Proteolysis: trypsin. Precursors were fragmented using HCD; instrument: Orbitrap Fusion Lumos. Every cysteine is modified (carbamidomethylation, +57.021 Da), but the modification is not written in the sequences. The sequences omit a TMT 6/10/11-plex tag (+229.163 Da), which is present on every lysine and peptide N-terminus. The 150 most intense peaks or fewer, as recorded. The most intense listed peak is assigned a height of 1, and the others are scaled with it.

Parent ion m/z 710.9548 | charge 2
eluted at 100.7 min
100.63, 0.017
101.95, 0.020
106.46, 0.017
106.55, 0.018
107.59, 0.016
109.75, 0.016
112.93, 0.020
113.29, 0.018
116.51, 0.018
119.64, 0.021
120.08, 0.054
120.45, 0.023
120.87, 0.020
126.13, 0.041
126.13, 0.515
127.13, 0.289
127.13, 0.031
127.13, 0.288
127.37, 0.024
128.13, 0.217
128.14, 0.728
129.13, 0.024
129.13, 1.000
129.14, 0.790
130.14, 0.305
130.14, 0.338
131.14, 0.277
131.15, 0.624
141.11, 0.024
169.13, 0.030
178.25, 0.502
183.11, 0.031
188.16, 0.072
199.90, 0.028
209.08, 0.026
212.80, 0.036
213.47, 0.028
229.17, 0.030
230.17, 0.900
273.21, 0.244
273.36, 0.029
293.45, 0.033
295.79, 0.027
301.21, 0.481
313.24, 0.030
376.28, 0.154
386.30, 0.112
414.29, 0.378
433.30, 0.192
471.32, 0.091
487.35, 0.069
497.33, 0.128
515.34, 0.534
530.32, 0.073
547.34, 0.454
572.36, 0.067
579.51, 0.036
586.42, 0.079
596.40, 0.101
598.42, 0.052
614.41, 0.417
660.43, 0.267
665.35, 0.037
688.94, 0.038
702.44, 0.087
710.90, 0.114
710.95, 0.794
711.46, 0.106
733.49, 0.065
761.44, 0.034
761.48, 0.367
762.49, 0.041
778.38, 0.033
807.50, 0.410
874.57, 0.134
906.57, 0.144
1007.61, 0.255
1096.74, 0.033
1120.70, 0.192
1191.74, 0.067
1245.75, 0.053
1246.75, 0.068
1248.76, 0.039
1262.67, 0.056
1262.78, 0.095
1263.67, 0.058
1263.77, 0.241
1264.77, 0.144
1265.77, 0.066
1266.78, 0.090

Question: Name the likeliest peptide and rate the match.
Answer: ALTVFINGK
Assignment confidence: firm, 99%
Other candidates: none

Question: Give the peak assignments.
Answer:
immonium F 120.08
tag reporter 126.13
tag reporter 126.13
tag reporter 127.13
tag reporter 127.13
tag reporter 127.13
tag reporter 128.13
tag reporter 128.14
tag reporter 129.13
tag reporter 129.13
tag reporter 129.14
tag reporter 130.14
tag reporter 130.14
tag reporter 131.14
tag reporter 131.15
intact tag 230.17
a1 273.21
b1 301.21
y1 376.28
a2 386.30
b2 414.29
y2 433.30
a3 487.35
b3-H2O 497.33
b3 515.34
y3-NH3 530.32
y3 547.34
a4 586.42
b4-H2O 596.40
b4 614.41
y4 660.43
precursor-NH3^2+ 702.44
precursor^2+ 710.95
precursor^2+ iso1 711.46
a5 733.49
b5 761.48
b5 iso1 762.49
y5 807.50
b6 874.57
y6 906.57
y7 1007.61
y8 1120.70